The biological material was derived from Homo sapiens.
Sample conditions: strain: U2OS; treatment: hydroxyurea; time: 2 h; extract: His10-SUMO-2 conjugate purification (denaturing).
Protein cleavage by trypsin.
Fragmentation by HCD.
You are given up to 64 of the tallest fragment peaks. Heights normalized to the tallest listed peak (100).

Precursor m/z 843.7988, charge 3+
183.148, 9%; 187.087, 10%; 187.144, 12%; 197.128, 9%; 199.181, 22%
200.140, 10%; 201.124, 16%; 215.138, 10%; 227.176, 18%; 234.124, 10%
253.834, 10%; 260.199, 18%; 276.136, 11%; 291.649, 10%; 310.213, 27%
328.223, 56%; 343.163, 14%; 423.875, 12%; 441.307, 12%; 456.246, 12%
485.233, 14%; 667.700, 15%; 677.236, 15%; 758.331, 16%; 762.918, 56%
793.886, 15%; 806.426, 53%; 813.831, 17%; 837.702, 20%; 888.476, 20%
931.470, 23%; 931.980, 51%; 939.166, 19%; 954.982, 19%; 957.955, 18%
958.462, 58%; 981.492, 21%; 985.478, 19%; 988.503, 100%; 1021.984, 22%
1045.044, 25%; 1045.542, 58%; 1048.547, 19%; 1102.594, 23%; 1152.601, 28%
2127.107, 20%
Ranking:
* LLTLLNSYSPPELRNAC(cam)IDVLK, fairly confident
Modified residues: carbamidomethylation on C17
Molecular formula: C113H189N29O34S
Monoisotopic mass: 2528.3672 Da
From protein: Ubiquitin carboxyl-terminal hydrolase 34 (USP34, Q70CQ2)
Position in protein: 3034-3055
Organism: Homo sapiens
Precursor neutral mass: 2528.375 Da
Order not fixed by the main ion series: S7-Y8, P11-V20, L21-K22
Fragment annotation:
988.50,y_17^2
1045.54,y_18^2 iso1
328.22,b_3
762.92,y_13^2
806.43,y_14^2
931.98,y_16^2 iso1
310.21,b_3-H2O
1045.04,y_18^2
931.47,y_16^2
1102.59,b_10
199.18,a_2
260.20,y_2
227.18,b_2
441.31,b_4
187.14,int(LT-CO)
215.14,int(LT)
197.13,int(LT-H2O)